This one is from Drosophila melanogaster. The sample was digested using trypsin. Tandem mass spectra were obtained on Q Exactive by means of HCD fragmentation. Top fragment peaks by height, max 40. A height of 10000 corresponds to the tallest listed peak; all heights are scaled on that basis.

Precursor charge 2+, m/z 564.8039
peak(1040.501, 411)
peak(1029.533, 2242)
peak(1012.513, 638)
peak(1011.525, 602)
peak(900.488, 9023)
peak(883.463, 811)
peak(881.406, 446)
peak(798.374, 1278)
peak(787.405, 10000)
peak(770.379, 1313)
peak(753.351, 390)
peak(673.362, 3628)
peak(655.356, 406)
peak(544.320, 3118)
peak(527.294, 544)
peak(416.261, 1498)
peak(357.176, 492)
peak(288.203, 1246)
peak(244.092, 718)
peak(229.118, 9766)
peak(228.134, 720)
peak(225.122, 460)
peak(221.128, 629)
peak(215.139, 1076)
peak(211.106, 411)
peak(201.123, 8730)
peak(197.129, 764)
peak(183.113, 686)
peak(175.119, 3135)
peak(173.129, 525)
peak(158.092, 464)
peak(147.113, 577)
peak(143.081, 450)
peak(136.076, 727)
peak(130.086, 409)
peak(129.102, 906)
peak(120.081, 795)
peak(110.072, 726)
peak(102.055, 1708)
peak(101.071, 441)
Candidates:
1) VEINEQQLR, probability 0.99
Precursor mass error: -0.2 ppm | Explained intensity: 85% | Bonds covered: 8 of 8 | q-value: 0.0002 | Residues whose order the peaks leave open: none
Assigned peaks: 787.405 is y6 | 229.118 is b2 | 900.488 is y7 | 201.123 is a2 | 673.362 is y5 | 175.119 is y1 | 544.320 is y4 | 1029.533 is y8 | 102.055 is E immonium | 416.261 is y3 | 770.379 is y6-NH3 | 288.203 is y2 | 883.463 is y7-NH3 | 228.134 is int. IN | 244.092 is int. NE | 1012.513 is y8-NH3 | 1011.525 is y8-H2O | 527.294 is y4-NH3 | 357.176 is int. EIN | 158.092 is y1-NH3 | 101.071 is Q immonium | 211.106 is b2-H2O | 655.356 is y5-H2O